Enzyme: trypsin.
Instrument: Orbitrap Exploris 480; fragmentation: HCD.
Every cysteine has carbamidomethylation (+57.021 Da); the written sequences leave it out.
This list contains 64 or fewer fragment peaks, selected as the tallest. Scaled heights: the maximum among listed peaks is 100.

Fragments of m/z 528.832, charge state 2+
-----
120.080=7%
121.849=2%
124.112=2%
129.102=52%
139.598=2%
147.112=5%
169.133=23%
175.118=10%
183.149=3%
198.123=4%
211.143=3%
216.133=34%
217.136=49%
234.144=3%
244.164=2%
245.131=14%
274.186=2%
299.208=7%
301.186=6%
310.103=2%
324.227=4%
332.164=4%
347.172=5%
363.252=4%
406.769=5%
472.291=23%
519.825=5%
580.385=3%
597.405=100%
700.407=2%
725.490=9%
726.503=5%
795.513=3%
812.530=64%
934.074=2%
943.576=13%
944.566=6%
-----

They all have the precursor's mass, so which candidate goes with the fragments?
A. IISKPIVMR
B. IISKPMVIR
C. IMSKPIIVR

Choice C (IMSKPIIVR). A count of matched b and y ions gives 3 for A, 3 for B and 12 for C.

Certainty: almost certain
Fragment assignments: 175.118 (y1), 183.149 (PI-CO internal), 198.123 (SK-H2O internal), 211.143 (PI internal), 216.133 (SK internal), 217.136 (a2), 245.131 (b2), 274.186 (y2), 299.208 (y5(2+)), 324.227 (PII internal), 332.164 (b3), 347.172 (MSK internal), 363.252 (y6(2+)), 406.769 (y7(2+)), 472.291 (y8(2+)), 519.825 (precursor-H2O(2+)), 580.385 (y5-NH3), 597.405 (y5), 725.490 (y6), 795.513 (y7-NH3), 812.530 (y7), 943.576 (y8)